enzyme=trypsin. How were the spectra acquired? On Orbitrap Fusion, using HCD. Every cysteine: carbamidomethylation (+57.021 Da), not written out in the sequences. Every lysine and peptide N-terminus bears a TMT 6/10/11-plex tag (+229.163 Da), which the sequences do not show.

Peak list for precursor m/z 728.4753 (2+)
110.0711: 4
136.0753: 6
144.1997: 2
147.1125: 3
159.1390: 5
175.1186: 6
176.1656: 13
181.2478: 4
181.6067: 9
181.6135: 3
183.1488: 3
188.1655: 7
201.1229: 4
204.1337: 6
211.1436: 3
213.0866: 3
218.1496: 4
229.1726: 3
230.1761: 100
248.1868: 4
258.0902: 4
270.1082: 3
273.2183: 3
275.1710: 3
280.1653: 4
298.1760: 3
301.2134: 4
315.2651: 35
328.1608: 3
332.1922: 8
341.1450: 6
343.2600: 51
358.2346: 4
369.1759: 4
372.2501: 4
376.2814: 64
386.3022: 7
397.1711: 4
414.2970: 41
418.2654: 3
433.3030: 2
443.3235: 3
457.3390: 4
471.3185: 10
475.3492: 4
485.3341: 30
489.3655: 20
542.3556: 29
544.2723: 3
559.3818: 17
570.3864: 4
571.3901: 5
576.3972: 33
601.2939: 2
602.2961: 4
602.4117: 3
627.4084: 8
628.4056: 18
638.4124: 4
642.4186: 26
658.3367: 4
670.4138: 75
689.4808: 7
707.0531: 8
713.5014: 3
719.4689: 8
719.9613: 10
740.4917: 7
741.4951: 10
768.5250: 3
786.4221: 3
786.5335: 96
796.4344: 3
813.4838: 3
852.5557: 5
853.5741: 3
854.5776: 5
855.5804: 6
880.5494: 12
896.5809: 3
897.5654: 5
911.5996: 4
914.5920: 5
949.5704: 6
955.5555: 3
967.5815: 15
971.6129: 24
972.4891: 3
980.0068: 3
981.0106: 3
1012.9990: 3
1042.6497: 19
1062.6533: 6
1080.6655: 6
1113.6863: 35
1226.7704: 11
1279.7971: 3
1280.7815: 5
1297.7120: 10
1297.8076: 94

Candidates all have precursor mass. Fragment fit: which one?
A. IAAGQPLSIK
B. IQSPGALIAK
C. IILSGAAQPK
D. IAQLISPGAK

Answer: A (IAAGQPLSIK). In terms of matched b and y ions, the counts are 17 for A, 5 for B, 4 for C and 9 for D.

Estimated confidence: very high, 99%
Interpreted peaks: 786.5335 is y5, 670.4138 is b5, 376.2814 is y1, 343.2600 is b1, 414.2970 is b2, 315.2651 is a1, 1113.6863 is y9, 576.3972 is y3, 485.3341 is b3, 542.3556 is b4, 642.4186 is a5, 971.6129 is y7, 489.3655 is y2, 1042.6497 is y8, 967.5815 is b8, 880.5494 is b7, 719.9613 is precursor-NH3 2+, 719.4689 is precursor-H2O 2+, 689.4808 is y4, 386.3022 is a2, 1062.6533 is b9-H2O, 1080.6655 is b9, 949.5704 is b8-H2O, 897.5654 is y6-NH3, 914.5920 is y6, 852.5557 is a7, 280.1653 is int(PLS-H2O), 457.3390 is a3, 201.1229 is int(LS), 211.1436 is int(PL), 183.1488 is int(PL-CO), 298.1760 is int(PLS), 768.5250 is y5-H2O, 896.5809 is y6-H2O